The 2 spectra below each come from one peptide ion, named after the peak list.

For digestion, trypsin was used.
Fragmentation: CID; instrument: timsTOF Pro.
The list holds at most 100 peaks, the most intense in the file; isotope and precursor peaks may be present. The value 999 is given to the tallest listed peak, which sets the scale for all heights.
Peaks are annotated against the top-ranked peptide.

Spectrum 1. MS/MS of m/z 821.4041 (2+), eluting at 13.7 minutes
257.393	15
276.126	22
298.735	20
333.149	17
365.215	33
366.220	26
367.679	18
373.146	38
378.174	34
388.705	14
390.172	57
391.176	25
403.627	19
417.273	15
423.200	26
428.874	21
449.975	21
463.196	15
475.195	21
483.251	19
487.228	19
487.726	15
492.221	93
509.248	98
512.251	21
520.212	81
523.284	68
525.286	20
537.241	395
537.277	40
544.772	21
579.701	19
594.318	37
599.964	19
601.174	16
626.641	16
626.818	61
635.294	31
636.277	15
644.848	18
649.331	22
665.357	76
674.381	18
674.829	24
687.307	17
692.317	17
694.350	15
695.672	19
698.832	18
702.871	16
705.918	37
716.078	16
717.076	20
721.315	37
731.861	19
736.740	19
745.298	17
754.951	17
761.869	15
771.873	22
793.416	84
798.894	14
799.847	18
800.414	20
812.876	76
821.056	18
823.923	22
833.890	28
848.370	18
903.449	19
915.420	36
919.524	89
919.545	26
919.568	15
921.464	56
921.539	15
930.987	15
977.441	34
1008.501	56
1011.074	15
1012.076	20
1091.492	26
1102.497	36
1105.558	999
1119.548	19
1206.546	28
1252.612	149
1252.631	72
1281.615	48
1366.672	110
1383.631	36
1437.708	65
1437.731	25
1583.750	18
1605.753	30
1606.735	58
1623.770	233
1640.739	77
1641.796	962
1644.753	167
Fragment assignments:
- 365.215: y3 +FAK
- 523.284: y5 +SA
- 594.318: y6 +A
- 665.357: y7 +A
- 793.416: y8 +Q
- 921.464: y9 +Q
- 1008.501: y10 +S
- 1105.558: y11 +P
- 1252.631: y12 +F
- 626.818: y12++
- 1366.672: y13 +N
- 1437.708: y14 +A
- 390.172: b4
- 537.241: b5 +F
- 721.315: b7 +PS
- 977.441: b9 +QQ
- 1206.546: b12 +AAS
- 388.705: y8-NH3++
- 903.449: y9-H2O
- 544.772: y11-NH3++
- 674.829: y13-H2O++
- 373.146: b4-NH3
- 520.212: b5-NH3
- 1102.497: b11-NH3
- 509.248: a5
- 812.876: parent-NH3++
- 1641.796: parent
- 391.176: b4 isotope
Candidate peptides: {"GFANFPSQQAASAFAK": "99%"}
PTMs: none
Precursor mass error: -0.6 ppm
Specificity: one end was not made by the enzyme

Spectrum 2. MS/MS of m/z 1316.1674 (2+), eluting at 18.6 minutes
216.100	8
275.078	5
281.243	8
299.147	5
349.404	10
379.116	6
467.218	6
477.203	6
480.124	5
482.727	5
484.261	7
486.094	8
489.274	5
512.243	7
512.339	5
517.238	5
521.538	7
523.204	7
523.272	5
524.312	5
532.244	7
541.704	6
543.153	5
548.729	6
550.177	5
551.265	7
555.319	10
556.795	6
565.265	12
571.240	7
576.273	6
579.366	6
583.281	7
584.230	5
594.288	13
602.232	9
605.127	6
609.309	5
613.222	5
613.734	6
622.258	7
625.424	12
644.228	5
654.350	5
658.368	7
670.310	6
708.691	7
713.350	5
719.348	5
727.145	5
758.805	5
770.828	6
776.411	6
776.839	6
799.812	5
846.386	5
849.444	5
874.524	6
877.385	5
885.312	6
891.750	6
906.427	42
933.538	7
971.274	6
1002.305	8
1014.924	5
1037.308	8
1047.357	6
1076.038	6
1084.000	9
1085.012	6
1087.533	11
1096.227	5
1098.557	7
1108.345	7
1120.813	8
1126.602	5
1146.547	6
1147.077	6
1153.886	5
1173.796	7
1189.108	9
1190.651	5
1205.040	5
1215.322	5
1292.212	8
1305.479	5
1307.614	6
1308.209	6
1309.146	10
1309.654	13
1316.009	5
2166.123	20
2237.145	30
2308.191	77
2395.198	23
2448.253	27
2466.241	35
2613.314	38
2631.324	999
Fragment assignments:
- 594.288: y6
- 906.427: y9 +PSQ
- 512.339: b5
- 625.424: b6 +L
- 933.538: b9 +GNH
- 2166.123: b21
- 2237.145: b22 +A
- 2308.191: b23 +A
- 2395.198: b24 +S
- 2466.241: b25 +A
- 576.273: y6-H2O
- 1189.108: b24-H2O++
- 2448.253: b25-H2O
- 2631.324: parent
- 512.243: internal-PSQQA
- 583.281: internal-PSQQAA
Candidate peptides: {"VLLSVLGNHQGAGFANFPSQQAASAF": "90%"}
PTMs: none
Precursor mass error: -1.5 ppm
Specificity: one end was not made by the enzyme